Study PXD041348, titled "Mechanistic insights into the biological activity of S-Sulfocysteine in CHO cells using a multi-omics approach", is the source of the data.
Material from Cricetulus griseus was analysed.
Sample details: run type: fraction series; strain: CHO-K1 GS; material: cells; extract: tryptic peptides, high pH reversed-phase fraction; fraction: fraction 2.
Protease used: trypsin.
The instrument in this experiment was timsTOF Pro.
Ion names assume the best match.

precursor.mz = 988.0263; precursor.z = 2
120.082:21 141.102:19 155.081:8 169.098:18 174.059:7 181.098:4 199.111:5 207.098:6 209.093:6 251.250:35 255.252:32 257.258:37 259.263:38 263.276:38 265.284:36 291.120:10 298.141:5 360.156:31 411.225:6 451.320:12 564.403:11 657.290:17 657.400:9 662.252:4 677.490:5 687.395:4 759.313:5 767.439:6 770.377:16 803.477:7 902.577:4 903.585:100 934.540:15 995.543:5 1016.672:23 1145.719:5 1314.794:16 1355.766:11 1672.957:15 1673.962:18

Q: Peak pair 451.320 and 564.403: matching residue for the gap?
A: Gap of 113.083 observed, consistent with residue mass 113.084 for leucine or isoleucine (L/I).

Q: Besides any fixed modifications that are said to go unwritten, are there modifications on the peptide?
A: Yes, it bears acetylation on the N-terminus and a TMTpro tag on K14.

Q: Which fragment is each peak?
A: 451.320 y1 +K(tmtpro), 564.403 y2 +L, 677.490 y3 +L, 903.585 y5 +PE, 1016.672 y6 +L, 1145.719 y7 +E, 657.400 y9^2 +PA, 1672.957 y12 +PFD, 174.059 b1 +(ac)-M, 662.252 b5, 759.313 b6 +P, 298.141 internal PAE, 360.156 internal PFD, 411.225 internal PAEL, 657.290 internal PFDPAE, 120.082 immonium F, 1673.962 y12 13C

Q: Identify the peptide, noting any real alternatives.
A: (ac)-MEPFDPAELPELLK(tmtpro), probability 99%

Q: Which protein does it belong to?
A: DNA primase (Prim1, A0A9J7J944), residues 1 to 14.

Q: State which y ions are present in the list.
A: y1, y2, y3, y5, y6, y7, y9 and y12.